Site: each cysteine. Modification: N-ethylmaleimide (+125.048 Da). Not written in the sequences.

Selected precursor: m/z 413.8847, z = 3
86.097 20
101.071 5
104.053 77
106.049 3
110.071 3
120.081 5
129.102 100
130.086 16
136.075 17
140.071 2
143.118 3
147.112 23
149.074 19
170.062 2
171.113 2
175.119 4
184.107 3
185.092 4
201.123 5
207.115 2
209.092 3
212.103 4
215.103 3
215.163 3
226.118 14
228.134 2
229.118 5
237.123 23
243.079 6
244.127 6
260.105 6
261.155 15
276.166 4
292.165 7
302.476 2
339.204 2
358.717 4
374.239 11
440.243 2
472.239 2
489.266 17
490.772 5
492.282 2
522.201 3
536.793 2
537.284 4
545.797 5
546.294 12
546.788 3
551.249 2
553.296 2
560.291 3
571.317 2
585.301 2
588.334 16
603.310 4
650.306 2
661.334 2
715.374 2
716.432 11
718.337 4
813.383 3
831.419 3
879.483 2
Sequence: MQTYKVDLNK
Match probability: 99%
Monoisotopic mass: 1238.6329 Da
Explained intensity: 73%
Bond coverage: 8 of 9
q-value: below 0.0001
Peak annotations: {"147.112": "y1", "261.155": "y2", "374.239": "y3", "489.266": "y4", "588.334": "y5", "716.432": "y6", "358.717": "y6^2+", "879.483": "y7", "440.243": "y7^2+", "490.772": "y8^2+", "260.105": "b2", "129.102": "y1-H2O", "130.086": "y1-NH3", "244.127": "y2-NH3", "472.239": "y4-NH3", "545.797": "y9-H2O^2+", "546.294": "y9-NH3^2+", "243.079": "b2-NH3", "201.123": "DL-CO internal", "215.103": "VD internal", "228.134": "LN internal", "229.118": "DL internal", "292.165": "YK internal", "492.282": "TYKV internal", "86.097": "immonium L/I", "101.071": "immonium Q", "104.053": "immonium M", "136.075": "immonium Y"}

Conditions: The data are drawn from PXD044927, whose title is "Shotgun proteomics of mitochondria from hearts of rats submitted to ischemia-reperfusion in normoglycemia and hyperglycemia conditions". Organism: Rattus norvegicus. Recorded for this sample: material: cardiac mitochondria; treatment: ex vivo ischemia-reperfusion; medium: hyperglycemic Krebs-Henseleit buffer. Proteolysis was carried out with trypsin. MS/MS acquired on Q Exactive HF.